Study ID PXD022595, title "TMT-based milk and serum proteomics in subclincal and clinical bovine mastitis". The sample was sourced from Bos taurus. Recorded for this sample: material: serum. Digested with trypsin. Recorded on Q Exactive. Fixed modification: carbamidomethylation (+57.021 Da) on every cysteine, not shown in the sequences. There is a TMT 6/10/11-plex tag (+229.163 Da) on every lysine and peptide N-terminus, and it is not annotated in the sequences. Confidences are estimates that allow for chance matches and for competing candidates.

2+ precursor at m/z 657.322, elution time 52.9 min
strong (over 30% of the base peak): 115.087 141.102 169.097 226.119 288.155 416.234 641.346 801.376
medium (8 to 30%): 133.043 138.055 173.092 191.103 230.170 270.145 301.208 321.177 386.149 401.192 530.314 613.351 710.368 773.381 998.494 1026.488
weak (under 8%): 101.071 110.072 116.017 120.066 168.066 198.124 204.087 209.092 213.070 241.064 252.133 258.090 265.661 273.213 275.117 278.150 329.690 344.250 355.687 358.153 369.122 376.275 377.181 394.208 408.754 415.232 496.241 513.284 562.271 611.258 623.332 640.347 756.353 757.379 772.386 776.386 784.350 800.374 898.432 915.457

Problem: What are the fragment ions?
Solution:
ion	m/z
y1+	120.066
y2+	191.103
y3+	288.155
b1+	301.208
b2+	416.234
b3+	513.284
b4+	641.346
b5+	801.376
b6+	898.432
b7+	1026.488
y2-H2O+	173.092
y3-H2O+	270.145
y5-NH3+	496.241
b4-H2O+	623.332
b5-NH3+	784.350
a1+	273.213
a4+	613.351
a5+	773.381
a7+	998.494
int(PA-CO)	141.102
int(PA)	169.097
int(PQ-CO)	198.124
int(PQ)	226.119
int(CP)	258.090
int(PQC)	386.149
int(PQPA)	394.208
int(PQCPQ)	611.258
imm Q	101.071
imm C(cam)	133.043
whole tag	230.170

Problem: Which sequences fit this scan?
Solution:
  ADPQCPQPAT (0.99)

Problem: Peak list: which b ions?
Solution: b1, b2, b3, b4, b5, b6 and b7.

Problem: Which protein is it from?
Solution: Complement C3 (C3, Q2UVX4), residues 656 to 665; the same sequence is also encoded elsewhere (other genes: 1).